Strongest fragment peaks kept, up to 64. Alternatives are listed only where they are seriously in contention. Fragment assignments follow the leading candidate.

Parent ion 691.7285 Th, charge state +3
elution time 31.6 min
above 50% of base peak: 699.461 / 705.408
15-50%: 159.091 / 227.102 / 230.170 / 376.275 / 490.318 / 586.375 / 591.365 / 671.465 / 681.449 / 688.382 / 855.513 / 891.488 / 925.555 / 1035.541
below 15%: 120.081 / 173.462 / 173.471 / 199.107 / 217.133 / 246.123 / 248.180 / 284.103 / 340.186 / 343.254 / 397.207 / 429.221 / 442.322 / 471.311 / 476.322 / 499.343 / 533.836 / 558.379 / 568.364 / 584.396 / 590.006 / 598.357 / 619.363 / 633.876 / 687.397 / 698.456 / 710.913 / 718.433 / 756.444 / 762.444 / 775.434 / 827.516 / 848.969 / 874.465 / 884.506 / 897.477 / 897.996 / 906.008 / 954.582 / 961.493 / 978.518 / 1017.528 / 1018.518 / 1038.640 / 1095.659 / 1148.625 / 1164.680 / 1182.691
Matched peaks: y1 +K[TMT6plex] (376.275), y2 +N (490.318), y3 +T (591.365), y4 +N (705.408), y5 +W (891.488), y6 +S (978.518), y7 +G (1035.541), y8 +L (1148.625), b1 +[TMT6plex]-L (343.254), b2 +V (442.322), b3 +G (499.343), b4 +S (586.375), b5 +I (699.461), b7 +PE (925.555), b8 +L (1038.640), b9 +G (1095.659), b10 +S (1182.691), y4-H2O (687.397), y4-NH3 (688.382), y5-NH3 (874.465), y6-NH3 (961.493), y7-H2O (1017.528), y7-NH3 (1018.518), b4-H2O (568.364), b5-H2O (681.449), b10-H2O (1164.680), a4 (558.379), a5 (671.465), internal-PE-CO (199.107), internal-PE (227.102), internal-IPE (340.186), internal-PELG (397.207), imm. W (159.091), tag ion (230.170)
Ranking:
#1 [TMT6plex]-LVGSIPELGSWNTNK[TMT6plex], probability 0.99
PTMs: a TMT 6/10/11-plex tag on the N-terminus and a TMT 6/10/11-plex tag on K15
Elemental formula: C88[13C]8H155N21[15N]2O27
Matched intensity: 77%
Protein match: Glucoamylase (CTHT_0002240, G0RZA2)
Residues: 583-597
Taxon: Chaetomium thermophilum
Observed mass: 2072.164 Da
Order not fixed by the main ion series: P6-E7

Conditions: organism=Thermochaetoides thermophila. Recorded for this sample: strain: CGMCC 3.17990; material: mycelium; medium: CCM medium; time: 3 days growth; temperature: 30, 50 and 55 °C mixed in one TMT set; fraction: 2. The digesting enzyme was trypsin. Run on Q Exactive Plus, fragmented with HCD.